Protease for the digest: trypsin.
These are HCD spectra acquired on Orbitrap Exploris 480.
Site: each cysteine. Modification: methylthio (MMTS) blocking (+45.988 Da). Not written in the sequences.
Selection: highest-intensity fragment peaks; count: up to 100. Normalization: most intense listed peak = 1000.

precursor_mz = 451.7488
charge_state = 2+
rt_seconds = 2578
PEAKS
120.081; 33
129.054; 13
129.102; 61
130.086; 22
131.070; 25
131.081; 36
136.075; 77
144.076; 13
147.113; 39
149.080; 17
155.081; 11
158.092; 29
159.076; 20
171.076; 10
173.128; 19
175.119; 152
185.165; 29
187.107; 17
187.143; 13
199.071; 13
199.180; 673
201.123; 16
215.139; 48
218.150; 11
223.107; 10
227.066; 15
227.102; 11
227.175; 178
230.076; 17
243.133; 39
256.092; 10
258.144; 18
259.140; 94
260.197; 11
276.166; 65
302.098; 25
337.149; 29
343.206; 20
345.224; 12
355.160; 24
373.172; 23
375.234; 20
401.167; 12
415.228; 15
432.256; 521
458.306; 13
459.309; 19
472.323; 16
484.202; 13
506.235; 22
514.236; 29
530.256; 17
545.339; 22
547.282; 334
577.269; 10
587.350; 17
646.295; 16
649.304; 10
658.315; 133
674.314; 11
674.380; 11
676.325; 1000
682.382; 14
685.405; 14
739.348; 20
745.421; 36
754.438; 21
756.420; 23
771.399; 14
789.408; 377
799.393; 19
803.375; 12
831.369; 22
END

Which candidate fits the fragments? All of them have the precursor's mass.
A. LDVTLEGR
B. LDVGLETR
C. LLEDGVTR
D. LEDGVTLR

The peptide is LLEDGVTR (C).

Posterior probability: 99%
Assigned peaks:
175.119 y1
276.166 y2
375.234 y3
432.256 y4
547.282 y5
676.325 y6
789.408 y7
227.175 b2
158.092 y1-NH3
259.140 y2-NH3
415.228 y4-NH3
530.256 y5-NH3
658.315 y6-H2O
771.399 y7-H2O
199.180 a2
173.128 int. VT-CO
201.123 int. VT
215.139 int. LE-CO
243.133 int. LE
258.144 int. GVT
302.098 int. EDG
373.172 int. DGVT
401.167 int. EDGV